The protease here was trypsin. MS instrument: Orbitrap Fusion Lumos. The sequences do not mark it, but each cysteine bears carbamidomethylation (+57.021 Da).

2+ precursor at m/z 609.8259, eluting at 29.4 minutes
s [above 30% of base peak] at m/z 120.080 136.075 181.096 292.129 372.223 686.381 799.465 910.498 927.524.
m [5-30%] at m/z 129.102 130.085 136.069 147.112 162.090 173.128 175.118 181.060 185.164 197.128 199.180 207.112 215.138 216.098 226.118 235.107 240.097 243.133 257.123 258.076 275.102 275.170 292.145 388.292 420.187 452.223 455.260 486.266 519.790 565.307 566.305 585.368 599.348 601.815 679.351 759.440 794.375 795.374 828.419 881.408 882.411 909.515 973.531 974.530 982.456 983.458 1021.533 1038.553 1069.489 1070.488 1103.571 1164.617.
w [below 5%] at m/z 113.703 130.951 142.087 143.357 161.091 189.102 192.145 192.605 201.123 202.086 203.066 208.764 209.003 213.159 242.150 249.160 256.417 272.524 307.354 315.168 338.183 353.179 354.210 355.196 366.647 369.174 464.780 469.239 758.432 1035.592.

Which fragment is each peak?
147.112	y1
275.170	y2
372.223	y3
486.266	y4
599.348	y5
686.381	y6
799.465	y7
927.524	y8
292.129	b2
420.187	b3
129.102	y1-18
130.085	y1-17
354.210	y3-18
355.196	y3-17
469.239	y4-17
909.515	y8-18
910.498	y8-17
455.260	y8-18^2+
1038.553	y9-17
275.102	b2-17
173.128	internal LS-28
201.123	internal LS
226.118	internal PQ
242.150	internal QL
257.123	internal QQ
315.168	internal SLN
136.075	Y immonium

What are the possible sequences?
#1 YQQLSLNPQK, 99%

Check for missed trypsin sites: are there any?
None were missed.

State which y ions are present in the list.
y1, y2, y3, y4, y5, y6, y7 and y8.

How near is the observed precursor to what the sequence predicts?
-2.6 ppm, based on a calculated m/z of 609.8275.

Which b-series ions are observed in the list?
b2 and b3.